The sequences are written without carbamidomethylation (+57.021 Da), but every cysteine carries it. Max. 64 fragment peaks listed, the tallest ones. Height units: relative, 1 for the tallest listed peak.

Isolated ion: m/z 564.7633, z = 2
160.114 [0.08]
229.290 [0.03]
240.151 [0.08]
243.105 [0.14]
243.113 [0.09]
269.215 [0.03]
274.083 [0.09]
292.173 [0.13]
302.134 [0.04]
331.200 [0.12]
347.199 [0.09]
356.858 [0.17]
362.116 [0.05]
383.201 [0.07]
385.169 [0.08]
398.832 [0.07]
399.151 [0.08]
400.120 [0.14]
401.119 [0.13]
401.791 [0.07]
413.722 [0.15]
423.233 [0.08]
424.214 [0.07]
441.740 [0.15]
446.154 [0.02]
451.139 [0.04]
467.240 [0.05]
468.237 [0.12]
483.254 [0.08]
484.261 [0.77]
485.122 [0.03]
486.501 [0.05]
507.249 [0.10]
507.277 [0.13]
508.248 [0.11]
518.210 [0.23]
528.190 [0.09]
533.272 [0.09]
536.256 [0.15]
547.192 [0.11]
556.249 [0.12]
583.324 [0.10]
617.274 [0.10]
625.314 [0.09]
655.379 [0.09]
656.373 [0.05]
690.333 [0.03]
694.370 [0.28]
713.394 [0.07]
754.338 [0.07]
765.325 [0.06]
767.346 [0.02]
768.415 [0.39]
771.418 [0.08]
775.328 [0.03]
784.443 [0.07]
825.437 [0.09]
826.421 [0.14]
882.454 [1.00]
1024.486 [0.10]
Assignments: y3 +ATR (347.20), y4 +H (484.26), y5 +V (583.32), y8 +GGA (768.42), y9 +G (825.44), y10 +G (882.45), y11++ +M (507.25), y4-NH3 (467.24), y7-NH3 (694.37), b7-H2O (528.19), precursor-NH3++ (556.25)
Peptide call: DMGGGGAVHATR
Estimated confidence: confident
Mods: none
Molecular formula: C44H73N17O16S
Calculated mass: 1127.5142 Da
Bonds covered: 7 of 11
Species: Caulobacter vibrioides

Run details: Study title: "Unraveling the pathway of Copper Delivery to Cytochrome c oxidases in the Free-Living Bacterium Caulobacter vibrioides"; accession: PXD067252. Species of origin: Caulobacter vibrioides NA1000. The peptides result from digestion with trypsin. These spectra were measured on timsTOF Pro.